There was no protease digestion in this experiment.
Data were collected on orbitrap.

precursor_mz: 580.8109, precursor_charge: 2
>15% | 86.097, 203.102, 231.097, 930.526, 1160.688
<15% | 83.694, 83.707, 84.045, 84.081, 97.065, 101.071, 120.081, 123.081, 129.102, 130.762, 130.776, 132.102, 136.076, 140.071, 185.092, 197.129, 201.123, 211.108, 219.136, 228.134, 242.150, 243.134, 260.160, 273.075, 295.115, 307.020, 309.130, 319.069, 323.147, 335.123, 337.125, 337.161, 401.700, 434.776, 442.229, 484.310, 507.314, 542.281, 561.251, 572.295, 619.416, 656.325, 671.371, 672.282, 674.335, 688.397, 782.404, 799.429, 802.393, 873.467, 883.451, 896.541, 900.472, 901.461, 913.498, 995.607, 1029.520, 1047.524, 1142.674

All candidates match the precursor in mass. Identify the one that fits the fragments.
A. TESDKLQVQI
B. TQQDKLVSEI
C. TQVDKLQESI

A = TESDKLQVQI. The matched b and y ions number 10 for A, 3 for B and 4 for C.

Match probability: 99%
Fragment annotation: {"imm(E-H2O)": 84.045, "imm(K-NH3)": 84.081, "imm(L/I)": 86.097, "imm(Q)": 101.071, "y(1)": 132.102, "a(2)": 203.102, "b(2)": 231.097, "y(2)-H2O": 242.150, "y(2)-NH3": 243.134, "y(2)": 260.160, "b(7)++": 401.700, "b(8)-H2O++": 442.229, "b(5)": 561.251, "parent-NH3++": 572.295, "b(6)-H2O": 656.325, "b(6)": 674.335, "b(7)": 802.393, "a(8)": 873.467, "b(8)-H2O": 883.451, "b(8)": 901.461, "y(8)-NH3": 913.498, "y(8)": 930.526, "b(9)": 1029.520}